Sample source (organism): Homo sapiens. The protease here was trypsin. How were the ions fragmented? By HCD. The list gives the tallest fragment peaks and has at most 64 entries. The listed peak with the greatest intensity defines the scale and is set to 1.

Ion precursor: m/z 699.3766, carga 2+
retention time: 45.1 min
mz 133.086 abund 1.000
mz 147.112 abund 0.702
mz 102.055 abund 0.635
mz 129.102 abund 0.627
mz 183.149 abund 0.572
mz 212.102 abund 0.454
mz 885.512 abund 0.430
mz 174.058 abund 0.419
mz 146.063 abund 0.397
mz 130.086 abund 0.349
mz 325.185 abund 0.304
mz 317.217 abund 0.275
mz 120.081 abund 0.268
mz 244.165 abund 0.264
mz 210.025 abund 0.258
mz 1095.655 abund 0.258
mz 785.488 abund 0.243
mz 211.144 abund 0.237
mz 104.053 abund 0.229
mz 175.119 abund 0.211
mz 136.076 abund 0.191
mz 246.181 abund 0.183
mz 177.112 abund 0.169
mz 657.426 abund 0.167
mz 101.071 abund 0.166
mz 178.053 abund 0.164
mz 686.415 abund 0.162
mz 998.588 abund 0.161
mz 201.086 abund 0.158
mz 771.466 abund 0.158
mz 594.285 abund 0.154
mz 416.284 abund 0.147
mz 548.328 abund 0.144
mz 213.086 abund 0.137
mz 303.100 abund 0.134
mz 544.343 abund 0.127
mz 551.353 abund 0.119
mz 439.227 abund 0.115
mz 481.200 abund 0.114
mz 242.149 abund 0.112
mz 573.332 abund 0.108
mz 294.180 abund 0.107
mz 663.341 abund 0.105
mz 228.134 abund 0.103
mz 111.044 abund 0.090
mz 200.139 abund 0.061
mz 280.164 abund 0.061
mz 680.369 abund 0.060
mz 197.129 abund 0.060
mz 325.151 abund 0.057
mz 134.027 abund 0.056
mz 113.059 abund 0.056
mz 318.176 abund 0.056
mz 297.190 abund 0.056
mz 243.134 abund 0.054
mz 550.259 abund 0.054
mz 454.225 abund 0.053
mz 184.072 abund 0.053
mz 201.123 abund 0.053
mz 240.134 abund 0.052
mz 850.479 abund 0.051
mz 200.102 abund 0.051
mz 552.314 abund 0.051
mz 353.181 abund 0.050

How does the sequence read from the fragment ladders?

The precursor appears at m/z 699.3766 with charge 2+; its neutral mass is 1396.739 Da.

The y ladder begins at 19.018 (water plus a proton) and is read from the C-terminus:
y1 147.112: +128.094 = K
y2 246.181: +99.069 = V
y3 317.217: +71.036 = A
y4 416.284: +99.067 = V
y5 544.343: +128.059 = Q
y6 657.426: +113.083 = L/I
y7 771.466: +114.040 = N
y8 885.512: +114.046 = N
y9 998.588: +113.076 = L/I
y10 1095.655: +97.067 = P
Step from the last y ion to MH+: 302.09 = a stretch of undetermined residues

b-ion series, N-terminus onward, starting at 1.007 (a proton):
b1 174.058: +173.051 = M with the terminal +42.01
b2 303.100: +129.042 = E

Result: [+42.0106]-MEPLNNLQVAVK, 1396.738 Da (calculated). The ladders do not distinguish L from I.

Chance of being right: 99%
Annotated peaks: 147.112 is y1; 246.181 is y2; 317.217 is y3; 416.284 is y4; 544.343 is y5; 657.426 is y6; 771.466 is y7; 885.512 is y8; 998.588 is y9; 1095.655 is y10; 548.328 is y10^2+; 174.058 is b1; 303.100 is b2; 129.102 is y1-H2O; 130.086 is y1-NH3; 146.063 is a1; 325.185 is int PLN; 439.227 is int PLNN; 454.225 is int EPLN; 552.314 is int PLNNL; 680.369 is int PLNNLQ; 101.071 is Q immonium; 102.055 is E immonium; 104.053 is M immonium